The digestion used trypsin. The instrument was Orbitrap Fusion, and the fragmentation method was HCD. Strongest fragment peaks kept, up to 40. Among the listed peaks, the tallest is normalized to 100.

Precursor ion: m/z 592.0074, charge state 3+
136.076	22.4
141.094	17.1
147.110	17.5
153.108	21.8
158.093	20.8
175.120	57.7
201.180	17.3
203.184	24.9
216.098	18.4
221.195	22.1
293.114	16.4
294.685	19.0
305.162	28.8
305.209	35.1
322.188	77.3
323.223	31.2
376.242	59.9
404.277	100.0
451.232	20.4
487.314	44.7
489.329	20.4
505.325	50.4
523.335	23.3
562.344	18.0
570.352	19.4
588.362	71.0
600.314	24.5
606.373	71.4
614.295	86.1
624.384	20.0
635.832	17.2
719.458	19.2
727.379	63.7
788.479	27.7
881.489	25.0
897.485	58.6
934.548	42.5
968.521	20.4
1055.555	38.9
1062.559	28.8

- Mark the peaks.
  * 175.120 = y1
* 322.188 = y2
* 451.232 = y3
* 614.295 = y4
* 727.379 = y5
* 897.485 = y7
* 968.521 = y8
* 1055.555 = y9
* 404.277 = b1
* 505.325 = b2
* 606.373 = b3
* 719.458 = b4
* 934.548 = b7
* 158.093 = y1-NH3
* 305.162 = y2-NH3
* 487.314 = b2-H2O
* 588.362 = b3-H2O
* 788.479 = b5-H2O
* 216.098 = internal-SAG
* 293.114 = internal-YE
* 136.076 = imm. Y

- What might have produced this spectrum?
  {"(itraq8)-VTTISAGLIYEFR": "99%"}

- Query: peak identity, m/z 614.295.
  The annotation at m/z 614.295 is y4, which stands for the last 4 residues (YEFR), charge 1+.

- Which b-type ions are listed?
  b1, b2, b3, b4 and b7.